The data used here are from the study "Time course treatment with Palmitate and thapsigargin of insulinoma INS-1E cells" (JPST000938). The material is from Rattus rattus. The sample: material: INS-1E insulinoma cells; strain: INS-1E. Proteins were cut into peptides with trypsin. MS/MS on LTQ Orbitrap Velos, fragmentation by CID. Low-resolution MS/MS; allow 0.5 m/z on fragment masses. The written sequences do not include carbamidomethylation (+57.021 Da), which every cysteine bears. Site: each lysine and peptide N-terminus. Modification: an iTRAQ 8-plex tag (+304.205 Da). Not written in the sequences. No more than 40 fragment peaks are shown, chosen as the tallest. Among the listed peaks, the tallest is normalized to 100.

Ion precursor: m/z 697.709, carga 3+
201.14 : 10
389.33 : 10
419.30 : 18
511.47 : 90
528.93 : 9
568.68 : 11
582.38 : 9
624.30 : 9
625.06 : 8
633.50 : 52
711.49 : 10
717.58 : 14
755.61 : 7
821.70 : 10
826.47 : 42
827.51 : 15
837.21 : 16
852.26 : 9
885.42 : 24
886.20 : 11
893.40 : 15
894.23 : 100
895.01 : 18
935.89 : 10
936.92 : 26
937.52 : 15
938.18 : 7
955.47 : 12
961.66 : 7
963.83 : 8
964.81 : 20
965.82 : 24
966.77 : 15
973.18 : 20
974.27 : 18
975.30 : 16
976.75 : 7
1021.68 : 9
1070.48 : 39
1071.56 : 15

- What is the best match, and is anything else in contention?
  NYEDEDSLKTLR
Reliability: 99%

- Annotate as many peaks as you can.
  389.33: y_3
821.70: y_4
1021.68: y_6
511.47: y_6(2+)
633.50: y_8(2+)
755.61: y_10(2+)
837.21: y_11(2+)
419.30: b_1
582.38: b_2
711.49: b_3
826.47: b_4
955.47: b_5
1070.48: b_6
852.26: b_9(2+)
937.52: b_5-H2O
827.51: b_4 13C
1071.56: b_6 13C